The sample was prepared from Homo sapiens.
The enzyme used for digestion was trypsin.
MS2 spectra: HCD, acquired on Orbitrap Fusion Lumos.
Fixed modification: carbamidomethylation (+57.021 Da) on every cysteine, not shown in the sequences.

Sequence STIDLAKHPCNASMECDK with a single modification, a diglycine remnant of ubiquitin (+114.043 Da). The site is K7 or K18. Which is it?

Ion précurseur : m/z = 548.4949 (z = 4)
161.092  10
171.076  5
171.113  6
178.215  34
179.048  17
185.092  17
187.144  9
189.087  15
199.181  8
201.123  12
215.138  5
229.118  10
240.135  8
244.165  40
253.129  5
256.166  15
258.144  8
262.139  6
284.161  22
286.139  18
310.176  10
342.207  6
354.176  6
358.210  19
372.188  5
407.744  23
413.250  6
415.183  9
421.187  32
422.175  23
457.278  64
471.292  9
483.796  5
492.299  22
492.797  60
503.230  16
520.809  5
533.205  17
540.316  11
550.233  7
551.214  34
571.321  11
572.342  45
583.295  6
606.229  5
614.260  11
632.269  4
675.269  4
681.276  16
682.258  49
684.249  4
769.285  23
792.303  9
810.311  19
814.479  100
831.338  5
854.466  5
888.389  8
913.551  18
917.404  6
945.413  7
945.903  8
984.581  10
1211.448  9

Localized to K7: STIDLAK[GG]HPCNASMECDK. For y(4) at 551.214, y(5) at 682.258 and y(6) at 769.285, K7 gives a match and placement on K18 gives none.

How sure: 0.99
What each peak is: 161.09 is a(2), 171.08 is b(2)-18, 189.09 is b(2), 262.14 is y(2), 284.16 is b(3)-18, 422.18 is y(3), 533.21 is y(4)-18, 551.21 is y(4), 606.23 is y(10)^2, 682.26 is y(5), 769.29 is y(6), 831.34 is y(13)^2, 945.41 is y(15)^2, 1211.45 is y(10)